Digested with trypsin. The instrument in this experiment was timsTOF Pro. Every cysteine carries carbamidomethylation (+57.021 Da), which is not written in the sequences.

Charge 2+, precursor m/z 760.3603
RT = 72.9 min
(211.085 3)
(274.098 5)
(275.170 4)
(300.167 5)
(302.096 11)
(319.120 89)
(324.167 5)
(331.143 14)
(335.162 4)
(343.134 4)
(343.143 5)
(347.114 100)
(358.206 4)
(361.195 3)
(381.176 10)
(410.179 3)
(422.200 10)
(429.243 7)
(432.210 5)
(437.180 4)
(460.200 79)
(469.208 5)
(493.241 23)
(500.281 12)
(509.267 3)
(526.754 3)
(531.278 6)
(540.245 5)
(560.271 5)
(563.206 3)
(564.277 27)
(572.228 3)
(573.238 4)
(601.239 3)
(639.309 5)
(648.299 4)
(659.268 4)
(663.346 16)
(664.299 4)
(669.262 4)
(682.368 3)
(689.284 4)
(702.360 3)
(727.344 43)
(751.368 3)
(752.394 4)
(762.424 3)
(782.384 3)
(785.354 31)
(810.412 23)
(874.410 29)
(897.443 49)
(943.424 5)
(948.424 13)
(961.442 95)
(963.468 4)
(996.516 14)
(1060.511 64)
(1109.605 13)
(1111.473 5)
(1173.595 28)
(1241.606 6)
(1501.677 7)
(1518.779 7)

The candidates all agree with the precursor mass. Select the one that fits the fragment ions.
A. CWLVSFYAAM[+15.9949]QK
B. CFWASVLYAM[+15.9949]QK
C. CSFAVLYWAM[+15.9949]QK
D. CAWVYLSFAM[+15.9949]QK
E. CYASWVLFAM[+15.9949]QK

CWLVSFYAAM[+15.9949]QK, candidate A.

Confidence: 0.99
Peak assignments: 275.17 y2 +QK; 422.20 y3 +M[+15.9949]; 493.24 y4 +A; 564.28 y5 +A; 727.34 y6 +Y; 874.41 y7 +F; 961.44 y8 +S; 1060.51 y9 +V; 1173.60 y10 +L; 347.11 b2 +CW; 460.20 b3 +L; 358.21 y3-CH4SO; 429.24 y4-CH4SO; 500.28 y5-CH4SO; 663.35 y6-CH4SO; 810.41 y7-CH4SO; 897.44 y8-CH4SO; 943.42 y8-H2O; 996.52 y9-CH4SO; 319.12 a2; 432.21 a3; 300.17 internal WL; 469.21 internal SFYA